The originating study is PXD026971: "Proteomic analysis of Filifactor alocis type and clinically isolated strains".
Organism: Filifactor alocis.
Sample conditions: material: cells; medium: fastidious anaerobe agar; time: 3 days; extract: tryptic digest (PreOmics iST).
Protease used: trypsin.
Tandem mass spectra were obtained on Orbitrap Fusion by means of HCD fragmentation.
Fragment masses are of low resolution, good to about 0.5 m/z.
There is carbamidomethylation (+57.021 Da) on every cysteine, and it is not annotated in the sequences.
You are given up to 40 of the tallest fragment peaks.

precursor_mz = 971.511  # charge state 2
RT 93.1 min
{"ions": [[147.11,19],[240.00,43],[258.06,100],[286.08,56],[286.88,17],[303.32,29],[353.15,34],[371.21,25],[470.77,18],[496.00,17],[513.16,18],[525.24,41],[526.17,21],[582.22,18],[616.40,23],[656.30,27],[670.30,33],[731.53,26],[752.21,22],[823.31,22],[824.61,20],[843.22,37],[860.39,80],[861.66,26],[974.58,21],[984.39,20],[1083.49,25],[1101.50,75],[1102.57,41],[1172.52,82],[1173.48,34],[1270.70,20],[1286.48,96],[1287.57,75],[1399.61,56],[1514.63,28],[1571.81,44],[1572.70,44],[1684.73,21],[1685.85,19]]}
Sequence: EQIGDLNAQLEDSLLGVK - 99%
Mods: none | Molecular formula: C83H140N22O31 | Monoisotopic mass: 1941.0055 Da | Bond coverage: 12 of 17 | Organism: Filifactor alocis | Observed mass: 1941.007 Da
Peak identities: 147.11 y1, 303.32 y3, 616.40 y6, 731.53 y7, 860.39 y8, 1101.50 y10, 1172.52 y11, 1286.48 y12, 1399.61 y13, 1514.63 y14, 1571.81 y15, 1684.73 y16, 843.22 y16++, 258.06 b2, 371.21 b3, 656.30 b6, 286.08 y3-NH3, 1083.49 y10-H2O, 240.00 b2-H2O, 353.15 b3-H2O, 525.24 b5-H2O, 752.21 b7-H2O, 823.31 b8-H2O, 1102.57 y10 M+1, 1173.48 y11 M+1, 1287.57 y12 M+1, 1572.70 y15 M+1, 1685.85 y16 M+1